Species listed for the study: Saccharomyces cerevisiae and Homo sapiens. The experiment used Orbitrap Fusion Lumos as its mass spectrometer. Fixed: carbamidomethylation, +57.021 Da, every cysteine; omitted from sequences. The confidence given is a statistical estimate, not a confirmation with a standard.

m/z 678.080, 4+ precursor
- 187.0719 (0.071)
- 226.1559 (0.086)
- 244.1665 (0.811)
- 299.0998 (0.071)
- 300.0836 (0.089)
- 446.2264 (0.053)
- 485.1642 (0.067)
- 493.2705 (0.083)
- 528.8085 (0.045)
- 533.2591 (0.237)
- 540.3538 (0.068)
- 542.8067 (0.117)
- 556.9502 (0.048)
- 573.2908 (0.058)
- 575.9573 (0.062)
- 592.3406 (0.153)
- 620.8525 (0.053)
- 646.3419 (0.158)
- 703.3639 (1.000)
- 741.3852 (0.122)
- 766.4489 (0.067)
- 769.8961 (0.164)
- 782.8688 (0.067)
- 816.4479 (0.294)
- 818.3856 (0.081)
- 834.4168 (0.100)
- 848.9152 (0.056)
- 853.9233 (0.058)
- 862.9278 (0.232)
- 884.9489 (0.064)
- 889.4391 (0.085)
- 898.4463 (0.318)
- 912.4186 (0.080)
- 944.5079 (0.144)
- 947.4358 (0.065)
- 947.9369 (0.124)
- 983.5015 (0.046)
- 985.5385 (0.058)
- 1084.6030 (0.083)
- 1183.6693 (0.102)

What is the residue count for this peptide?
26 residues long.

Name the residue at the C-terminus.
Lysine [K].

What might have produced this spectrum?
#1 KKQKEDVEVVGGS(+79.97)DGEGAIGLSSDPK: very strong

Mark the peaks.
244.1665 y2, 446.2264 y4, 533.2591 y5, 646.3419 y6, 703.3639 y7, 816.4479 y8, 944.5079 y10, 985.5385 b8, 493.2705 b8(2+), 1084.6030 b9, 542.8067 b9(2+), 1183.6693 b10, 592.3406 b10(2+), 620.8525 b11(2+), 947.4358 b18(2+), 226.1559 y2-H2O, 741.3852 b14-H3PO4(2+), 769.8961 b15-H3PO4(2+), 834.4168 b16-H3PO4(2+), 862.9278 b17-H3PO4(2+), 898.4463 b18-H3PO4(2+), 983.5015 b20-H3PO4(2+), 187.0719 internal-GE, 947.9369 b18(2+) 13C

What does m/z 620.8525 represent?
The signal at m/z 620.8525 corresponds to b11(2+), namely the first 11 residues (KKQKEDVEVVG), charge 2+.

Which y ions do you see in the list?
y2, y4, y5, y6, y7, y8 and y10.

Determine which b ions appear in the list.
b8, b9, b10, b11 and b18.

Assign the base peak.
m/z 703.3639 is y7: the last 7 residues (GLSSDPK), charge 1+.